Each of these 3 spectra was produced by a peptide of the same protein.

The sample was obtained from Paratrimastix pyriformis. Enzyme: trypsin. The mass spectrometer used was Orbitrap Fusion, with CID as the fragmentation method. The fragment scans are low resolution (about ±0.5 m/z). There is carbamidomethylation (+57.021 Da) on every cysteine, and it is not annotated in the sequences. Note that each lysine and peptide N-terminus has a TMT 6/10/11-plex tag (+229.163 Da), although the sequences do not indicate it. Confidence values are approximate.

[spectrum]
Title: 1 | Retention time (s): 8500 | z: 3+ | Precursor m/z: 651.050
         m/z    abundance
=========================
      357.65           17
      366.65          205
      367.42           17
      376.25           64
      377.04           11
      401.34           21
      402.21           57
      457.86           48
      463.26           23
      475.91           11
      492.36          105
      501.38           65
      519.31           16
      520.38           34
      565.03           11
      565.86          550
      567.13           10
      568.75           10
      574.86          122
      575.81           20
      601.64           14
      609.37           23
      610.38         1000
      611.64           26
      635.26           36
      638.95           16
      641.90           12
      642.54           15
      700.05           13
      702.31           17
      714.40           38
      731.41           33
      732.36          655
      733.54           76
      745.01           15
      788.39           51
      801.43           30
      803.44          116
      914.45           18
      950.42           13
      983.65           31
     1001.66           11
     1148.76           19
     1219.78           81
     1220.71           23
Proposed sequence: YPVLVLSFAPDGSK, probability 99%
Explained peaks: 376.25 y1+, 463.26 y2+, 520.38 y3+, 635.26 y4+, 732.36 y5+, 366.65 y5++, 803.44 y6+, 402.21 y6++, 731.41 y12++, 801.43 b5+, 457.86 b6++, 501.38 b7++, 574.86 b8++, 1219.78 b9+, 610.38 b9++, 788.39 b13++, 714.40 y5-H2O+, 983.65 b7-H2O+, 492.36 b7-H2O++, 565.86 b8-H2O++, 733.54 y5+ 13C, 1220.71 b9+ 13C

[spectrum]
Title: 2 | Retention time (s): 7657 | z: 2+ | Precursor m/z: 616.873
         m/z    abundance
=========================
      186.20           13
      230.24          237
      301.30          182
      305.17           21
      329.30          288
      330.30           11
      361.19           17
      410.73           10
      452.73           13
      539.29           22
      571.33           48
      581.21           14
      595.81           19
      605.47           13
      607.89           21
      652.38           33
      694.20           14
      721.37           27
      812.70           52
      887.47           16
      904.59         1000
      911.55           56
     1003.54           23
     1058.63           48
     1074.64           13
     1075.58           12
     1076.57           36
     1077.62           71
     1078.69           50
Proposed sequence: VPLLCVFR, probability 99%
Explained peaks: 904.59 y7+, 329.30 b1+, 539.29 b3+, 652.38 b4+, 812.70 b5+, 911.55 b6+, 1058.63 b7+, 305.17 y2-NH3+, 301.30 a1+, 607.89 prec-H2O++

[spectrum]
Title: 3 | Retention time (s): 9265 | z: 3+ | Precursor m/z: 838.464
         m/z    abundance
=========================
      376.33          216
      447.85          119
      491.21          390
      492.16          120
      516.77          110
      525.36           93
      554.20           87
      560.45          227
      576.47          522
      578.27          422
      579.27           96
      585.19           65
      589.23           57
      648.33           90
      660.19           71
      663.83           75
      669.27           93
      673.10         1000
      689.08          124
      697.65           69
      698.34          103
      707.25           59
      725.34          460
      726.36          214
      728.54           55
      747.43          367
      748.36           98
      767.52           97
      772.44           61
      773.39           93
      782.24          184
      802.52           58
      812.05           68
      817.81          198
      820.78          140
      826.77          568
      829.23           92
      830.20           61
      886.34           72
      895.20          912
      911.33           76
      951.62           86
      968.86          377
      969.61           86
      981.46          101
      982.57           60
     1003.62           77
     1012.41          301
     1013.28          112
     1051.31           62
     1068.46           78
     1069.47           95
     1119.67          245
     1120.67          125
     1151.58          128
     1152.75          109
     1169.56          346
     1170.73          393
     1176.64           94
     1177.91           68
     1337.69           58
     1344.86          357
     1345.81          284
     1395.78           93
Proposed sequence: ISSMVFSSTPAGPALLFSDK, probability 99%
Explained peaks: 376.33 y1+, 491.21 y2+, 578.27 y3+, 725.34 y4+, 951.62 y6+, 1119.67 y8+, 1176.64 y9+, 1344.86 y11+, 673.10 y11++, 648.33 b4+, 747.43 b5+, 447.85 b6++, 981.46 b7+, 1068.46 b8+, 1169.56 b9+, 1337.69 b11+, 669.27 b11++, 698.34 b12++, 782.24 b14++, 895.20 b16++, 968.86 b17++, 1012.41 b18++, 1069.47 b19++, 663.83 y11-H2O++, 1151.58 b9-H2O+, 689.08 b12-H2O++, 492.16 y2+ 13C, 579.27 y3+ 13C, 726.36 y4+ 13C, 748.36 b5+ 13C, 982.57 b7+ 13C, 1120.67 y8+ 13C, 1152.75 b9-H2O+ 13C, 1345.81 y11+ 13C

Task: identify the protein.
tRNA (Guanine-N(7)-)-methyltransferase subunit TRM82 (PAPYR_9392, A0ABQ8U8L1).

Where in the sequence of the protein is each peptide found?
YPVLVLSFAPDGSK (4-17), ISSMVFSSTPAGPALLFSDK (113-132), VPLLCVFR (512-519).

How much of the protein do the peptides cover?
Coverage: 42 of 668 residues, 6%.